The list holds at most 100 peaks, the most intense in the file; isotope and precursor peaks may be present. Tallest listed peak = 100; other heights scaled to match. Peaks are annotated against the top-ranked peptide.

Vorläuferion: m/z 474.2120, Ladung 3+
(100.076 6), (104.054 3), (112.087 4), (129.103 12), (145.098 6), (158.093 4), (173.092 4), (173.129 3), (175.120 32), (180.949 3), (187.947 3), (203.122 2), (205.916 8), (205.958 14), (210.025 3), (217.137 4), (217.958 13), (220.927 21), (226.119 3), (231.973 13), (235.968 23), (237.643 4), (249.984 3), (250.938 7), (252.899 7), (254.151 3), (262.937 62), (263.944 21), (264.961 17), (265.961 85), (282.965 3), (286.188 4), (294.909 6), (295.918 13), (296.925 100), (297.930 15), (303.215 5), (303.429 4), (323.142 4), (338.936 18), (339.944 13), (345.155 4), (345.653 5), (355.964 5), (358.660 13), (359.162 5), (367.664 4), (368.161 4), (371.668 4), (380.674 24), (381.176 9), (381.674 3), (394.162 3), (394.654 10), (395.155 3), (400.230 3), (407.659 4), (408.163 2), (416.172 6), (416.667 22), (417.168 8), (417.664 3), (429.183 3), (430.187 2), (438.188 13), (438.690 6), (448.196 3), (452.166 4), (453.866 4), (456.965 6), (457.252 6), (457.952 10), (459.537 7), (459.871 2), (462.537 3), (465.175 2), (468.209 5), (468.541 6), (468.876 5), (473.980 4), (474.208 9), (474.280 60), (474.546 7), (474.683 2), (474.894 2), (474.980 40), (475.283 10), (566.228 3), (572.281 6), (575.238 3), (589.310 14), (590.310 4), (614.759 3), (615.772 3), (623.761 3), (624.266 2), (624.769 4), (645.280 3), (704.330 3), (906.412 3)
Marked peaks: y1+ +R 175.120, y2+ +K 303.215, y4++ +GN 237.643, y5+ +D 589.310, y9++ 575.238, y10++ +V 624.769, b2+ +AT 173.092, b11++ 623.761, y1-NH3+ 158.093, y2-NH3+ 286.188, y3-NH3+ 400.230, y4-NH3+ 457.252, y5-NH3+ 572.281, y9-H2O++ 566.228, y10-H2O++ 615.772, b3-H2O+ 254.151, b11-H2O++ 614.759, a2+ 145.098, parent-H2O+++ 468.209, parent-NH3+++ 468.541, immonium M 104.054, immonium R-NH3 112.087, parent-NH3+++ isotope 468.876, y5+ isotope 590.310, b11++ isotope 624.266
Suggested sequence: ATVMLYDDGNKR plus a calcium ion in place of two protons (+37.947 Da), site not determined (0.90)
From protein: Vasodilator-stimulated phosphoprotein (VASP, P50552)

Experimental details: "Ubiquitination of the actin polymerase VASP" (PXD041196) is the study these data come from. The sample was sourced from Homo sapiens. Conditions of this sample: strain: HEK293; material: immunoprecipitated Myc-VASP gel band; genotype: overexpression of Myc-tagged human VASP; treatment: MG-132; dose: 10 µM; time: 1 h; extract: Myc immunoprecipitation. enzyme=trypsin. The instrument in this experiment was Q Exactive HF; ions were fragmented by HCD.